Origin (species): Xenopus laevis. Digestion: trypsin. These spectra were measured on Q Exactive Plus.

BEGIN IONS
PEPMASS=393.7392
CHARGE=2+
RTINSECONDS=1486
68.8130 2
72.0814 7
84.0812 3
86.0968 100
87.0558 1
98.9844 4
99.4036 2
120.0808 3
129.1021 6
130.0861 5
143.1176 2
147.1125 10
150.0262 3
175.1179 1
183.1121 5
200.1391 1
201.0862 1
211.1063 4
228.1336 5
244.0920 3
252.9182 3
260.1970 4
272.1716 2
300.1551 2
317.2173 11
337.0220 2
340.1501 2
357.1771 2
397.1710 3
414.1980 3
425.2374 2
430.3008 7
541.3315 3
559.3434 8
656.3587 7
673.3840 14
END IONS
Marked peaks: imm. L/I at 86.0968; y6 at 673.3840; y1 at 147.1125; y5 at 559.3434; y4 at 430.3008; y6-NH3 at 656.3587; y1-H2O at 129.1021; b2 at 228.1336; y1-NH3 at 130.0861; b2-NH3 at 211.1063; y2 at 260.1970; imm. K-NH3 at 84.0812; b4 at 414.1980; int(NE) at 244.0920; y5-H2O at 541.3315; b4-NH3 at 397.1710; b3-NH3 at 340.1501; int(EGI) at 300.1551; b3 at 357.1771; a2 at 200.1391; imm. N at 87.0558
Peptide call: INEGIIK
Certainty: 0.65
Close rivals: LNELGLK [0.10]; LNELGIK [0.10]